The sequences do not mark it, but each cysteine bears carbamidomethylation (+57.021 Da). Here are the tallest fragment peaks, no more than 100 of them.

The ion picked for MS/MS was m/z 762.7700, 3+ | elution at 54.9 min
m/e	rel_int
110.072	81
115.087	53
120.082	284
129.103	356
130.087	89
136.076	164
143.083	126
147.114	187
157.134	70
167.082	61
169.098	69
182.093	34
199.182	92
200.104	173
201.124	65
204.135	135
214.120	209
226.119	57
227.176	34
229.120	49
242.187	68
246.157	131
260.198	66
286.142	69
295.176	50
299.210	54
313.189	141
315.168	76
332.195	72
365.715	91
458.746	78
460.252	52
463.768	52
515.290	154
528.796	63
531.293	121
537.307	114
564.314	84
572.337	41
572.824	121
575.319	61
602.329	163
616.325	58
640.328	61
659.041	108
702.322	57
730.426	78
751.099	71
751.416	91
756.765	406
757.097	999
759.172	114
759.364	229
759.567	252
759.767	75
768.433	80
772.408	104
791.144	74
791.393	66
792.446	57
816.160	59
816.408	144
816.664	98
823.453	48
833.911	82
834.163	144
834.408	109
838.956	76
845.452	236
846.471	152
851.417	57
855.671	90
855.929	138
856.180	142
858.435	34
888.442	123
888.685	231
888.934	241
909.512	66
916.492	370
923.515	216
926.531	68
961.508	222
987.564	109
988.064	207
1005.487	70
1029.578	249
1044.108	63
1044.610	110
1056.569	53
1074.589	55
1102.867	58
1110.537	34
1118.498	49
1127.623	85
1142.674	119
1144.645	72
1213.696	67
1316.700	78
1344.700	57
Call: QALKGLSVEFALLADKAAQQGK, 0.99
Chemical formula: C102H172N28O31 | Error: +6.0 ppm | Share of listed intensity explained: 57% | Neutral mass: 2285.288 Da
Explained peaks: 757.097 [parent-17^3] | 756.765 [parent-18^3] | 916.492 [y9] | 129.103 [y1-18] | 120.082 [Imm-F] | 1029.578 [y10] | 845.452 [y8] | 923.515 [y18^2] | 988.064 [y19^2 M+1] | 147.114 [y1] | 200.104 [b2] | 602.329 [y6] | 515.290 [y10^2] | 313.189 [b3] | 204.135 [y2] | 143.083 [internal AA] | 572.824 [b11^2] | 531.293 [y5] | 1142.674 [y11] | 537.307 [b10^2] | 1044.610 [y20^2 M+1] | 987.564 [y19^2] | 199.182 [internal LL-28] | 365.715 [y7^2] | 130.087 [y1-17] | 1127.623 [b11-17] | 564.314 [b11-17^2] | 458.746 [y9^2] | 730.426 [y7] | 315.168 [y3-17] | 1144.645 [b11] | 332.195 [y3] | 926.531 [b9] | 242.187 [internal LK] | 1213.696 [y12] | 909.512 [b9-17] | 201.124 [internal LS] | 528.796 [b10-17^2] | 1044.108 [y20^2] | 299.210 [internal LKG] | 115.087 [internal AA-28] | 1056.569 [b10-17] | 463.768 [b9^2] | 460.252 [y4] | 295.176 [b3-18] | 229.120 [internal VE] | 227.176 [internal LL] | 182.093 [b2-18]

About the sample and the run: organism=Homo sapiens. Proteolysis was carried out with trypsin. Fragmentation was done with HCD.